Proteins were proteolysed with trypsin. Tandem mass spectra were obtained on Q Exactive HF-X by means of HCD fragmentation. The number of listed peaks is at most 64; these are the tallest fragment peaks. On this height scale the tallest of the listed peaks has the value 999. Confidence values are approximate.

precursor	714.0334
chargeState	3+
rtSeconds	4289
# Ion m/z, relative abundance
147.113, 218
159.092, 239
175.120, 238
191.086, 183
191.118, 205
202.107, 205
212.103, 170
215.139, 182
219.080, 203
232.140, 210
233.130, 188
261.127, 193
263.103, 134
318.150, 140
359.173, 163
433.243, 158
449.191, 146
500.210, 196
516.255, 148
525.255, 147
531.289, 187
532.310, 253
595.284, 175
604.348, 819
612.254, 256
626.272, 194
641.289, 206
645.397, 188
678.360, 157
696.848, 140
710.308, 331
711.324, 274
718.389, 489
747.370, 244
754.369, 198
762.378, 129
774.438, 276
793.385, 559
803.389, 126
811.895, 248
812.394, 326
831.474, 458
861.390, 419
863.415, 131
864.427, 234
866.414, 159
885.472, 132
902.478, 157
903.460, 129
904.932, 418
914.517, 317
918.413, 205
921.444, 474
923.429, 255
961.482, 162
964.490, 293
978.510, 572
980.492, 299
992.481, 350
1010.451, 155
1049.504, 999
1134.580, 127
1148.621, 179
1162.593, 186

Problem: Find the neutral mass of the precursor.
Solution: Computed: 2139.078 Da. Method: (m/z − 1.00728) × 3.

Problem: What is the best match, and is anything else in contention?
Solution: SRSSIFDAGAGIM[Oxidation]LNPNFVK (firm)

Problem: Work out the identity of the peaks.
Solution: b11 (1049.504), y5 (604.348), y8 (978.510), b7 (793.385), y6 (718.389), b9 (921.444), y7 (831.474), b10 (992.481), y8-CH4SO (914.517), a10 (964.490), b8 (864.427), y1 (147.113), b5 (531.289), b12 (1162.593), y10 (1148.621), int PNF (359.173), y8-NH3 (961.482), b6 (678.360), b11-H2O++ (516.255), b11++ (525.255), int GIM[Oxidation] (318.150)

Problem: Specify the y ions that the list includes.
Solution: y1, y5, y6, y7, y8 and y10.

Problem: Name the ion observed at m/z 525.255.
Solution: mz=525.255; ion=b11++; description=the first 11 residues (SRSSIFDAGAG), charge 2+

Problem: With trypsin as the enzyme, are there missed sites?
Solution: No cut occurred after R2, so the count is 1.